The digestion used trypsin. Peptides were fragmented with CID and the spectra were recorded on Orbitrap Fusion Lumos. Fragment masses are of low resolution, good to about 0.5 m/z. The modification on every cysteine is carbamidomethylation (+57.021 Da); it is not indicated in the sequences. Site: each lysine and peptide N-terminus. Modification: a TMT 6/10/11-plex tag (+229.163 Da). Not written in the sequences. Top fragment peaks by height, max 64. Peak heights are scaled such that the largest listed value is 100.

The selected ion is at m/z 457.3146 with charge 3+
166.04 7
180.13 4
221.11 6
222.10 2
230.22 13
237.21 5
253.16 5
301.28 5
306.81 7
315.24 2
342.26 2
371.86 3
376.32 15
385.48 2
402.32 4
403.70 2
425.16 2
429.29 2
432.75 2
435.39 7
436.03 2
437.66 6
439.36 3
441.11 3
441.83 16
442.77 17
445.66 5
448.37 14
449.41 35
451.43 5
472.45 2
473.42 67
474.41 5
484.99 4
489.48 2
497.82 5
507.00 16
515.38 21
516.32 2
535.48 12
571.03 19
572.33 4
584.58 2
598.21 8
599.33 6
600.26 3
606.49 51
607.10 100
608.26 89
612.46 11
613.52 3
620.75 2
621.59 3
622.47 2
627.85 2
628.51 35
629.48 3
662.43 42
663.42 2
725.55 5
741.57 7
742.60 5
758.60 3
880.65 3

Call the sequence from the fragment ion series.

The precursor's neutral mass is 1368.922 Da, given m/z 457.3146 and charge 3+.

The b ions, taken from the N-terminus, build up from a proton (1.007):
b1 301.28: +300.27 = A with the terminal +229.16
b2 402.32: +101.04 = T
b3 515.38: +113.06 = L/I
b4 628.51: +113.13 = L/I
b5 741.57: +113.06 = L/I
From: last b ion; to: whole peptide (MH+ - H2O); difference: 610.35 = a stretch of undetermined residues

That gives ATLLL<610.35>; these steps do not settle the rest. L stands for leucine or isoleucine, which have the same mass.

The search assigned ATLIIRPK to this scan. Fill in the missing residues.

Gap 610.35 -> RPK[TMT6plex] (610.412)
Peptide mass: 1368.922 Da (calculated).

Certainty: 99%
Interpreted peaks:
473.42 → y2
449.41 → b6(2+)
628.51 → b4
515.38 → b3
376.32 → y1
535.48 → y7(2+)
612.46 → y3-NH3
741.57 → b5
301.28 → b1
474.41 → y2 M+1
402.32 → b2
484.99 → y6(2+)
613.52 → y3-NH3 M+1
880.65 → b6-NH3
516.32 → b3 M+1